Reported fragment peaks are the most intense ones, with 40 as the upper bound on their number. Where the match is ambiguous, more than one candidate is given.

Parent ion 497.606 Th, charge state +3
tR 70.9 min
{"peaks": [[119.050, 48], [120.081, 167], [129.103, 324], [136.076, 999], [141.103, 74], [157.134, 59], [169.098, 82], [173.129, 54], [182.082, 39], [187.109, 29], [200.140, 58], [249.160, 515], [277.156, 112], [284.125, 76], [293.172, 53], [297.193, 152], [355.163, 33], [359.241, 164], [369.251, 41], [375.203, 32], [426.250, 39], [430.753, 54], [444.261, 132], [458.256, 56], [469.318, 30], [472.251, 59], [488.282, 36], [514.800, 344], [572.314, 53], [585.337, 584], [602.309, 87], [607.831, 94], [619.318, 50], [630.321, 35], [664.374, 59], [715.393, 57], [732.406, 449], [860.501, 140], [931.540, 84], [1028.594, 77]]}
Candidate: YLADPAKFPEARL
Probability: 0.99
Mods: none | Intensity explained: 83% | Bond coverage: 11 of 12 | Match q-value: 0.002 | Measured neutral mass: 1489.796 Da | Order not fixed by the main ion series: R12-L13
Peak labels: {"359.241": "y3", "488.282": "y4", "585.337": "y5", "293.172": "y5^2", "732.406": "y6", "860.501": "y7", "430.753": "y7^2", "931.540": "y8", "1028.594": "y9", "514.800": "y9^2", "572.314": "y10^2", "607.831": "y11^2", "664.374": "y12^2", "277.156": "b2", "602.309": "b11^2", "249.160": "a2", "141.103": "PA-CO internal", "169.098": "PA internal", "200.140": "AK internal", "284.125": "ADP internal", "297.193": "PAK internal", "355.163": "ADPA internal", "444.261": "PAKF internal", "120.081": "imm F", "136.076": "imm Y"}

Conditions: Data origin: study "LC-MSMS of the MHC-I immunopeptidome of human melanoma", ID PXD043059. Sampled organism(s): Homo sapiens. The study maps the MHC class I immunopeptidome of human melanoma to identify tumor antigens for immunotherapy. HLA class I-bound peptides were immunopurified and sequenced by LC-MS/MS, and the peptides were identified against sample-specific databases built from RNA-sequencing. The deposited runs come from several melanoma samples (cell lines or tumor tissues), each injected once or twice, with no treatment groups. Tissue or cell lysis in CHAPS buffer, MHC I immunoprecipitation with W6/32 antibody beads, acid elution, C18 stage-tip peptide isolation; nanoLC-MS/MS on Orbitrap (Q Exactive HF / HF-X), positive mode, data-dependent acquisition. Conditions of this sample: extract: MHC class I immunoprecipitated peptides. Take into account that no protease digestion was applied to these peptides.